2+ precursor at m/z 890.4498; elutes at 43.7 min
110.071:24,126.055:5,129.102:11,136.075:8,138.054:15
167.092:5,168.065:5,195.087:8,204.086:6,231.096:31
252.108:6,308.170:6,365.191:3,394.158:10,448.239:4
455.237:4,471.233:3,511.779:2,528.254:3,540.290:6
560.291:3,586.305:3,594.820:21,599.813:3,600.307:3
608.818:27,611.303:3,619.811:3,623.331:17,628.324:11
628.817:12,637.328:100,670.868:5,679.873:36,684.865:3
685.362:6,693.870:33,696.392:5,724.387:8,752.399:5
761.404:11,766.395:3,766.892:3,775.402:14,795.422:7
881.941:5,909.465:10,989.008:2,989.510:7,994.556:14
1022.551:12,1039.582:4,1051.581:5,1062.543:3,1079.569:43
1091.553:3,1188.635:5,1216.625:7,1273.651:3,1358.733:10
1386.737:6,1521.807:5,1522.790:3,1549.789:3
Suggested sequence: GPHRYIANLGHGLYPD
P(correct): 0.98
Elemental formula: C81H118N24O22 | Mass error: -0.1 ppm | Intensity explained: 74% | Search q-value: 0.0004 | Source protein: Uroporphyrinogen decarboxylase (UROD, P06132) | Protein positions: 329-344 | Observed mass: 1778.885 Da | Stretches of unproven order: G1-R4, P15-D16
Peak identities:
ion	m/z
y2	231.096
y3	394.158
b4	448.239
b5	611.303
b6	724.387
b7	795.422
b8	909.465
b8^2+	455.237
b9	1022.551
b9^2+	511.779
b10	1079.569
b10^2+	540.290
b11	1216.625
b11^2+	608.818
b12	1273.651
b12^2+	637.328
b13	1386.737
b13^2+	693.870
b14	1549.789
b14^2+	775.402
b10-NH3	1062.543
b11-H2O^2+	599.813
b11-NH3^2+	600.307
b12-H2O^2+	628.324
b12-NH3^2+	628.817
b13-H2O^2+	684.865
b13-NH3^2+	685.362
b14-H2O^2+	766.395
b14-NH3^2+	766.892
a6	696.392
a9	994.556
a10	1051.581
a11	1188.635
a13	1358.733
a14	1521.807
p-NH3^2+	881.941
internal GH-CO	167.092
internal GH	195.087
internal GHG	252.108
internal LGH	308.170
internal LGHG	365.191
internal HGLY	471.233
immonium H	110.071
immonium Y	136.075

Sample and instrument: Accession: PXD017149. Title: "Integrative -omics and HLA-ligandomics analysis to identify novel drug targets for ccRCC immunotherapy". The sample was sourced from Homo sapiens. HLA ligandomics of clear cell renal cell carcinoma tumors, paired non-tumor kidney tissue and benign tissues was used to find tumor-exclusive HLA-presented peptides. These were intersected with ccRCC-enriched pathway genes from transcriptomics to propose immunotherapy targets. Experimental condition: material: tumor tissue; clinical group: clear cell renal cell carcinoma; extract: HLA class II peptides (Tü39 and L243 immunoprecipitation). Proteolytic digestion was not part of the sample preparation. Run on LTQ Orbitrap, fragmented with HCD.